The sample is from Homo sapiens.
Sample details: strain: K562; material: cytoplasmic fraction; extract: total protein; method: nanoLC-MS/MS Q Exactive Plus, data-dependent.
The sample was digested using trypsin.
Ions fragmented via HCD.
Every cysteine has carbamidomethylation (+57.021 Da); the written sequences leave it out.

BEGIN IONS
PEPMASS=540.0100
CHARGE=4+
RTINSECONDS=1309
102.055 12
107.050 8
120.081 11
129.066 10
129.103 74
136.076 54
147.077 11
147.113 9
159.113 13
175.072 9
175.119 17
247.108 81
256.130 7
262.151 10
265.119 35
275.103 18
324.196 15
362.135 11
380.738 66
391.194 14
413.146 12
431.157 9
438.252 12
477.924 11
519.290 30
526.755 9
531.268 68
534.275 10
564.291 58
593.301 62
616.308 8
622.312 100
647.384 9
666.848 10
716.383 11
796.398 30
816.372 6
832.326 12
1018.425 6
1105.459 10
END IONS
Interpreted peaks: a1 (102.06), Y immonium (136.08), internal-SS-CO (147.08), internal-SS (175.07), y1 (175.12), a2 (265.12), b2-H2O (275.10), y5^2+ (324.20), b3-H2O (362.14), y6^2+ (380.74), y3 (391.19), y7^2+ (438.25), y12^3+ (477.92), y4 (519.29), y13^3+ (531.27), y14^3+ (564.29), y15^3+ (593.30), y16^3+ (622.31), y5 (647.38), y11^2+ (666.85), y12^2+ (716.38), y13^2+ (796.40)
Best candidate: EYSSVCVGREDDIKKSER [99%]
Formula: C88H145N27O34S
Bonds covered: 12 of 17
Protein: Rieske domain-containing protein (RFESD, Q8TAC1)
Species: Homo sapiens
Neutral mass: 2156.011 Da